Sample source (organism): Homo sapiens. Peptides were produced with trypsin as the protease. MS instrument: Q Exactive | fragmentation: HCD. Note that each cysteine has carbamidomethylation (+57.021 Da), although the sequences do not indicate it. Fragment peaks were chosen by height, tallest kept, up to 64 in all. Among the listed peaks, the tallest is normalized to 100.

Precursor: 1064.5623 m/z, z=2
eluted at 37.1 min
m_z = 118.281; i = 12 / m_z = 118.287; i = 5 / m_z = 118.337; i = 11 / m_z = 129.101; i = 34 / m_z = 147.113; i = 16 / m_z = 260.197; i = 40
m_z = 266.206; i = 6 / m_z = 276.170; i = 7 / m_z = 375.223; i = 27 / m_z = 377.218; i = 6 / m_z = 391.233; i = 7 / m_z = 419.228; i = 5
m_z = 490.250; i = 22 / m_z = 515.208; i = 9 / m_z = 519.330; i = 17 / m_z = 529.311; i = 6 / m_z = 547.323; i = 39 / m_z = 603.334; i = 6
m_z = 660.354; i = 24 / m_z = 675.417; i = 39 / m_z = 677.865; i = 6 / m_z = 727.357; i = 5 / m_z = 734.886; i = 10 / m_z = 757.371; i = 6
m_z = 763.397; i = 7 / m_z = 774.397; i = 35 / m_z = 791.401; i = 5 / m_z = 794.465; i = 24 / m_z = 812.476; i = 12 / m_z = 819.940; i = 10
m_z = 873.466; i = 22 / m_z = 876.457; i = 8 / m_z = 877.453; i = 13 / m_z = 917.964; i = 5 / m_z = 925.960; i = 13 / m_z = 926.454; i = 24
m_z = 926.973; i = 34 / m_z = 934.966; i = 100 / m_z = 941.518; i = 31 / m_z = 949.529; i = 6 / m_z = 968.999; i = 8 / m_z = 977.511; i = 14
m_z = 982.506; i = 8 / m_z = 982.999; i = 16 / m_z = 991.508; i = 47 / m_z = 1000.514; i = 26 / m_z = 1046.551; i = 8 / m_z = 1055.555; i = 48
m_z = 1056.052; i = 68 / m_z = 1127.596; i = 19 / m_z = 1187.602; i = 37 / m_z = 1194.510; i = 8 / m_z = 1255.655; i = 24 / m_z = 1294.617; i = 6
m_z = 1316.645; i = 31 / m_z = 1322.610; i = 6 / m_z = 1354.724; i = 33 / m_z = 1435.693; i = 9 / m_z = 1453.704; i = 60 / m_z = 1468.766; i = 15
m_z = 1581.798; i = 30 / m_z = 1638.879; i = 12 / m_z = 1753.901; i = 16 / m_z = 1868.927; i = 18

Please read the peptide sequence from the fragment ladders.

Precursor m/z = 1064.5623, charge = 2+, neutral mass = 2127.110 Da.

Starting from water plus a proton (19.018), the y series reads from the C-terminus:
y1 147.113: +128.095 = K
y2 260.197: +113.084 = L/I
y3 375.223: +115.026 = D
y4 490.250: +115.027 = D
y5 603.334: +113.084 = L/I
y6 660.354: +57.020 = G
y7 774.397: +114.043 = N
y8 873.466: +99.069 = V
y10 1187.602: +314.136 = a gap consistent with Q + W
y11 1316.645: +129.043 = E
y12 1453.704: +137.059 = H
y13 1581.798: +128.094 = K
MH+ - last y ion: 546.32 = an unread stretch

Reading from the N-terminal end, the b series starts at a proton (1.007):
b2 276.170: +275.163 = a gap consistent with F + K
b3 377.218: +101.048 = T
b5 547.323: +170.105 = a gap consistent with A + V, or G + L/I
b6 675.417: +128.094 = K
b7 812.476: +137.059 = H
b8 941.518: +129.042 = E
b9 1127.596: +186.078 = W
b10 1255.655: +128.059 = Q
b11 1354.724: +99.069 = V
b12 1468.766: +114.042 = N
b14 1638.879: +170.113 = a gap consistent with A + V, or G + L/I
b15 1753.901: +115.022 = D
b16 1868.927: +115.026 = D
(MH+ - H2O) less the final b ion: 241.18 = a gap consistent with K + L/I

Putting the steps together: [275.163 Da]T[170.105 Da]KHEWQVNGLDDLK. This is not a full sequence. Mass does not tell L from I, so L stands for either.

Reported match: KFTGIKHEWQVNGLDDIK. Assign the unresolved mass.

275.163 = KF (calculated 275.163)
170.105 = GI (calculated 170.106)
The whole peptide comes to 2127.111 Da, against 2127.110 measured.

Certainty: 99%
Fragment annotation: y1-H2O 129.101, y1 147.113, y2 260.197, b2 276.170, y3 375.223, b3 377.218, int FTGI 419.228, y4 490.250, a5 519.330, b5-H2O 529.311, b5 547.323, y5 603.334, y6 660.354, b6 675.417, b11²⁺ 677.865, y12²⁺ 727.357, b12²⁺ 734.886, y7-NH3 757.371, b13²⁺ 763.397, y7 774.397, y13²⁺ 791.401, b7-H2O 794.465, b7 812.476, b14²⁺ 819.940, y8 873.466, y15²⁺ 876.457, b15²⁺ 877.453, b16-H2O²⁺ 925.960, b16-NH3²⁺ 926.454, y16²⁺ 926.973, b16²⁺ 934.966, b8 941.518, b17-H2O²⁺ 982.506, b17-NH3²⁺ 982.999, b17²⁺ 991.508, y17²⁺ 1000.514, precursor-H2O²⁺ 1055.555, precursor-NH3²⁺ 1056.052, b9 1127.596, y10 1187.602, b10 1255.655, y11 1316.645, b11 1354.724, y12-H2O 1435.693, y12 1453.704, b12 1468.766, y13 1581.798, b14 1638.879, b15 1753.901, b16 1868.927